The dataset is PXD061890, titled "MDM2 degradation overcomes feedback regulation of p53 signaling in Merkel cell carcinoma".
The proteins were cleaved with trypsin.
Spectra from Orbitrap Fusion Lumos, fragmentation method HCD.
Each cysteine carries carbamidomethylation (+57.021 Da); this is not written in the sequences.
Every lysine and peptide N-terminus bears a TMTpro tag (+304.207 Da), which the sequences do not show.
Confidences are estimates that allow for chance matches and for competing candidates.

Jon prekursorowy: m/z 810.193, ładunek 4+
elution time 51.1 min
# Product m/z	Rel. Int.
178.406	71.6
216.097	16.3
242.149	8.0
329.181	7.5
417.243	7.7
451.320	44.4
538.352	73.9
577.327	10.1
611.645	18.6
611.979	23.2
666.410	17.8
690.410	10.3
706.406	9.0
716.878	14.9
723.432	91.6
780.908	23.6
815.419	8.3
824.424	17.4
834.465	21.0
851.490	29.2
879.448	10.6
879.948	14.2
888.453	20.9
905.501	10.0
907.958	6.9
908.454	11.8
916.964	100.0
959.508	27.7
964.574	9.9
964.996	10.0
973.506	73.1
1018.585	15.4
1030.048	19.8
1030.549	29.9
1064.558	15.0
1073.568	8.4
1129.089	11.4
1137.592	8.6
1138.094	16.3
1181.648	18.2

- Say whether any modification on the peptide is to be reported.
  Negative.

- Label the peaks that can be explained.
  451.32 (y1), 538.35 (y2), 666.41 (y3), 723.43 (y4), 851.49 (y5), 964.57 (y6), 577.33 (b3), 690.41 (b4), 905.50 (b6), 1018.59 (b7), 1181.65 (b8), 716.88 (b10²⁺), 780.91 (b11²⁺), 824.42 (b12²⁺), 888.45 (b13²⁺), 916.96 (b14²⁺), 973.51 (b15²⁺), 1030.05 (b16²⁺), 1073.57 (b17²⁺), 1137.59 (b18²⁺), 706.41 (y4-NH3), 834.47 (y5-NH3), 417.24 (y5-H2O²⁺), 815.42 (b12-H2O²⁺), 879.45 (b13-H2O²⁺), 879.95 (b13-NH3²⁺), 907.96 (b14-H2O²⁺), 908.45 (b14-NH3²⁺), 965.00 (b15-NH3²⁺), 1064.56 (b17-H2O²⁺), 1129.09 (b18-NH3²⁺), 216.10 (int. SQ), 242.15 (int. QL), 329.18 (int. LSQ), 1030.55 (b16²⁺ isotope), 1138.09 (b18²⁺ isotope)

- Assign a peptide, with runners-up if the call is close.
  SQGLSQLYHNQSQGLLSQLQGQSK 99%

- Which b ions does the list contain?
  b3, b4, b6, b7, b8, b10, b11, b12, b13, b14, b15, b16, b17 and b18.